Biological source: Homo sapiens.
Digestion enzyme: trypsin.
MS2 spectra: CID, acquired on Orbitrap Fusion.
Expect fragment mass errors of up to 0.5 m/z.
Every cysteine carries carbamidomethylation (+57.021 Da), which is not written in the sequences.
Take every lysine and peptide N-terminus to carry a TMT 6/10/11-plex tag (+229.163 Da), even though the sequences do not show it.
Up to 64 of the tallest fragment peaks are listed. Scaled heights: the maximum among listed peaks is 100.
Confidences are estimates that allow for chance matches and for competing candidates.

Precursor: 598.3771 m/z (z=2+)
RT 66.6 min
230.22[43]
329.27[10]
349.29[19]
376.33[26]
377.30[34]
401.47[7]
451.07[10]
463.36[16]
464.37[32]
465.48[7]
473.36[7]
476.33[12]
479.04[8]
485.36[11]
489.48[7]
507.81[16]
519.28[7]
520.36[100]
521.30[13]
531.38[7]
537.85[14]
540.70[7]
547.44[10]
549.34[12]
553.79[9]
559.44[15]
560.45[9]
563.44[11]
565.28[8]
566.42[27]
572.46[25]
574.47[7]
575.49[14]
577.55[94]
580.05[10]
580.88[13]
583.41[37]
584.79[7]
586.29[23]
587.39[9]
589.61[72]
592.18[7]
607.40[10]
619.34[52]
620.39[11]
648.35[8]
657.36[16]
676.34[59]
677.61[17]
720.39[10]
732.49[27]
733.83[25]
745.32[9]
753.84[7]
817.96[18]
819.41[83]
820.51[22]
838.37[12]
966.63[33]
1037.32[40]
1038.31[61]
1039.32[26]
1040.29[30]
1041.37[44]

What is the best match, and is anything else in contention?
  FSLVGSK | almost certain, 99%

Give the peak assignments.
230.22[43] n/a
329.27[10] n/a
349.29[19] a1+
376.33[26] y1+
377.30[34] b1+
401.47[7] y6-H2O++
451.07[10] n/a
463.36[16] y2+
464.37[32] b2+
465.48[7] b2+ isotope
473.36[7] n/a
476.33[12] n/a
479.04[8] n/a
485.36[11] n/a
489.48[7] n/a
507.81[16] n/a
519.28[7] n/a
520.36[100] y3+
521.30[13] y3+ isotope
531.38[7] n/a
537.85[14] n/a
540.70[7] n/a
547.44[10] n/a
549.34[12] a3+
553.79[9] n/a
559.44[15] b3-H2O+
560.45[9] n/a
563.44[11] n/a
565.28[8] n/a
566.42[27] n/a
572.46[25] n/a
574.47[7] n/a
575.49[14] n/a
577.55[94] b3+
580.05[10] n/a
580.88[13] n/a
583.41[37] n/a
584.79[7] n/a
586.29[23] n/a
587.39[9] n/a
589.61[72] p-H2O++
592.18[7] n/a
607.40[10] n/a
619.34[52] y4+
620.39[11] y4+ isotope
648.35[8] n/a
657.36[16] n/a
676.34[59] b4+
677.61[17] n/a
720.39[10] n/a
732.49[27] y5+
733.83[25] n/a
745.32[9] n/a
753.84[7] n/a
817.96[18] n/a
819.41[83] y6+
820.51[22] n/a
838.37[12] n/a
966.63[33] n/a
1037.32[40] n/a
1038.31[61] n/a
1039.32[26] n/a
1040.29[30] n/a
1041.37[44] n/a